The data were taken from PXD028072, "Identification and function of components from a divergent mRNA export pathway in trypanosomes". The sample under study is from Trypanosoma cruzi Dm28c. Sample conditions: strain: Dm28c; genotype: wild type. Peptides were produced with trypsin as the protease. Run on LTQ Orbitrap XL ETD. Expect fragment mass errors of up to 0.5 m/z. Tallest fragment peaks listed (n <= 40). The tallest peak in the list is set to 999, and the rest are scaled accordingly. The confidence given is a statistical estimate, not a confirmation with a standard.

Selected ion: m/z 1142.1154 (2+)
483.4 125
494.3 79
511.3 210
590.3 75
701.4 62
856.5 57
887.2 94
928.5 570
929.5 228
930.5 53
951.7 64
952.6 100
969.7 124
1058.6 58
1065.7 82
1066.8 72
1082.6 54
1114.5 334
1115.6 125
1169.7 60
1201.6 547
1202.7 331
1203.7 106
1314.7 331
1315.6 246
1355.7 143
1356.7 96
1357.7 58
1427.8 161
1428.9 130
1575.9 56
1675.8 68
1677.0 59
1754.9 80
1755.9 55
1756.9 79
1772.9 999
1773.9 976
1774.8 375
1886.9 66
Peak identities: y8 (928.5), y10 +GE (1114.5), y11 +S (1201.6), y12 +L (1314.7), y13 +L (1427.8), y16 +PTF (1772.9), y16^2 (887.2), b5 (511.3), b8 +PTF (856.5), b9 +L (969.7), b10 +L (1082.6), b11 +S (1169.7), b13 +GE (1355.7), y6-17 (701.4), y16-18 (1754.9), b5-17 (494.3), b9-18 (951.7), b9-17 (952.6), b10-17 (1065.7), a5 (483.4), y8+i (929.5), y10+i (1115.6), y11+i (1202.7), y12+i (1315.6), b13+i (1356.7), y13+i (1428.9), y16+i (1773.9)
Plausible peptides: {"SPVNIPTFLLSGEPIQNESLK": "90%"}
Molecular formula: C103H167N25O33; Precursor mass error: +0.2 ppm; Intensity explained: 84%; Bond coverage: 6 of 20; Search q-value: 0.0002; Organism: Trypanosoma cruzi; Order not shown by the fragments: S1-I5, P6-F8, G12-E13, P14-K21